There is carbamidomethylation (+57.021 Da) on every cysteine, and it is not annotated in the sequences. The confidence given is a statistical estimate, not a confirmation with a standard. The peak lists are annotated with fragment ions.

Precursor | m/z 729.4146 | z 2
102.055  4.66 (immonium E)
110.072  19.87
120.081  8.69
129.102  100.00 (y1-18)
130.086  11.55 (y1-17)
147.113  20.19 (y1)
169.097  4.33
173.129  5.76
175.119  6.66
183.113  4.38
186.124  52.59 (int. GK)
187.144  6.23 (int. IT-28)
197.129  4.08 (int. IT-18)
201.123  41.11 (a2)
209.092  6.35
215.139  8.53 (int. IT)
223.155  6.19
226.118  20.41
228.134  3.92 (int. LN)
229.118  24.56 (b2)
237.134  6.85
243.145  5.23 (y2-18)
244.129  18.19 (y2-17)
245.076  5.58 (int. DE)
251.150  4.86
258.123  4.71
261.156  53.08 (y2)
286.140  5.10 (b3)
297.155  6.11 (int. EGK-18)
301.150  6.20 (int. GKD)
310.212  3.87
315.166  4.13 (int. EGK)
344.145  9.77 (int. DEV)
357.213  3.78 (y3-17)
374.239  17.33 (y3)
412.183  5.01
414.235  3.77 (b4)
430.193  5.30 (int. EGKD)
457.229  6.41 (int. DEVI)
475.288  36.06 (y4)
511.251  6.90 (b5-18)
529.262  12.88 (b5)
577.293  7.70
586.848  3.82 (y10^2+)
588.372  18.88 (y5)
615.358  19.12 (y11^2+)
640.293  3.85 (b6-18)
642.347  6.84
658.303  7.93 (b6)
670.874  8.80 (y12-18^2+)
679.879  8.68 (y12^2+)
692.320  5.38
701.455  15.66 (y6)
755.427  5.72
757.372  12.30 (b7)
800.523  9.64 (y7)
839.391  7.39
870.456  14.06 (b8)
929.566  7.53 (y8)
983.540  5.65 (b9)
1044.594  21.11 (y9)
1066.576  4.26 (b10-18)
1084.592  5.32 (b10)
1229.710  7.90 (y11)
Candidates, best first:
  VEGKDEVIITLNK - very strong, 99%
Modifications: none | Order not shown by the fragments: none

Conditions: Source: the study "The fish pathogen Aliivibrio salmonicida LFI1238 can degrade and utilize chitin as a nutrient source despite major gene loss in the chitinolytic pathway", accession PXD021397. Organism(s): Aliivibrio salmonicida LFI1238. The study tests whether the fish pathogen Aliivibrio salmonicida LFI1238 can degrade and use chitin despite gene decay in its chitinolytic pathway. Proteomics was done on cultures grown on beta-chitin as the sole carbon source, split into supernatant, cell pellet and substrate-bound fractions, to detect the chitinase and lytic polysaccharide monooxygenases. Conditions of this sample: strain: LFI1238; medium: minimal medium with 1% beta-chitin as sole carbon source; time: mid-exponential phase. Enzymatic digestion was performed using trypsin. Acquired on Q Exactive with HCD.